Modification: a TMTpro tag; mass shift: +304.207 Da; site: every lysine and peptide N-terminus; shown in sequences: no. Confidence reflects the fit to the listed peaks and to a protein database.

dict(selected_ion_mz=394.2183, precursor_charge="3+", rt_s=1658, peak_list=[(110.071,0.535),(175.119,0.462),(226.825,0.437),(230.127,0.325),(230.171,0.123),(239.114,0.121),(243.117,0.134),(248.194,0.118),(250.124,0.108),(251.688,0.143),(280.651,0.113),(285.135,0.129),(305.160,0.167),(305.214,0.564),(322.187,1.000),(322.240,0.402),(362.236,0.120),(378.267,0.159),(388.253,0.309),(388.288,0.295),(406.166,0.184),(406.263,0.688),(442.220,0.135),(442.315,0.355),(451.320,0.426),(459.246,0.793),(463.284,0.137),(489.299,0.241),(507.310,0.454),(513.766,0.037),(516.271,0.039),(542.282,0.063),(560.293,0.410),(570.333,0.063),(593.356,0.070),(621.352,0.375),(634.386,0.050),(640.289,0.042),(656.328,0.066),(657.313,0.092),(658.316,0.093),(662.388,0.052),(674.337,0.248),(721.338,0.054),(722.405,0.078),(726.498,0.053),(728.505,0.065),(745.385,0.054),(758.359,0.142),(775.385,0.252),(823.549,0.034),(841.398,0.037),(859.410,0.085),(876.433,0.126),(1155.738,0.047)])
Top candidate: TTNTHFR [confident]
Modifications: only the fixed ones
Molecular formula: C45[13C]7H82N14[15N]2O15
Calculated mass: 1179.6321 Da
Intensity explained: 65%
Cleavages seen: 6 of 6
Observed mass: 1179.633 Da
Stretches of unproven order: none
Peak annotations:
ion	m/z
y1	175.119
y2	322.187
y3	459.246
y3^2	230.127
y4	560.293
y4^2	280.651
y5	674.337
y6	775.385
b1	406.263
b2	507.310
b3	621.352
b4	722.405
y2-NH3	305.160
y3-NH3	442.220
y4-H2O	542.282
y5-H2O	656.328
y5-NH3	657.313
y6-NH3	758.359
b2-H2O	489.299
a1	378.267
a3	593.356
internal TH	239.114
internal HF	285.135
imm(H)	110.071
intact tag	305.214

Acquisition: Proteins were proteolysed with trypsin. The data come from Orbitrap Fusion Lumos.